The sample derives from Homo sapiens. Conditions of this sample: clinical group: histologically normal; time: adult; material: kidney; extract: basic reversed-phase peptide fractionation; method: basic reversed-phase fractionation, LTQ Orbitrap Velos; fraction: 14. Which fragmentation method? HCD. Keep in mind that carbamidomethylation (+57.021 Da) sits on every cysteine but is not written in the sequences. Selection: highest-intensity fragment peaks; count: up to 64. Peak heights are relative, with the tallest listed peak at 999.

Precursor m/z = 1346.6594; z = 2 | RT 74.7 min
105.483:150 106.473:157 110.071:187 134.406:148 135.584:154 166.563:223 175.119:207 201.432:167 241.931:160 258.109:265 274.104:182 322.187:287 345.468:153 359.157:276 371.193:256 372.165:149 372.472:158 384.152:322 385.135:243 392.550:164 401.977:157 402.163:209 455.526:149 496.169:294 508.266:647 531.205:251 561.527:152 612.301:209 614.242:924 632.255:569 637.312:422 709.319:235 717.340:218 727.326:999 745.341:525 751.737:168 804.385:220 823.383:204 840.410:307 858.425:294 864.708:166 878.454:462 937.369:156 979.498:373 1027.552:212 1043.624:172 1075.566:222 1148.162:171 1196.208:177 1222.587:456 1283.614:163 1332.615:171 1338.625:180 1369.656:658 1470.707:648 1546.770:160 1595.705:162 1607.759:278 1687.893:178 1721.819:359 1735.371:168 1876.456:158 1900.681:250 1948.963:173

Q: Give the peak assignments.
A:
imm H	110.071
y1	175.119
QE internal	258.109
b3	274.104
y2	322.187
TQE internal	359.157
QIE internal	371.193
b4-H2O	384.152
b4-NH3	385.135
b4	402.163
y3	508.266
b5	531.205
b6-H2O	614.242
b6	632.255
y4	637.312
a7	717.340
b7-H2O	727.326
b7	745.341
y12++	804.385
b8-H2O	840.410
b8	858.425
y6	878.454
y7	979.498
y10	1369.656
b13	1470.707
y12	1607.759
y13	1721.819

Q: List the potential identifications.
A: N[Deamidated]GTQETILLNHTFNETQIEWFR
Assignment confidence: 99%

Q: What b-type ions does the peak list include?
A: b3, b4, b5, b6, b7, b8 and b13.

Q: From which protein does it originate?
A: Aconitate hydratase, mitochondrial (ACO2, Q99798), residues 746 to 767.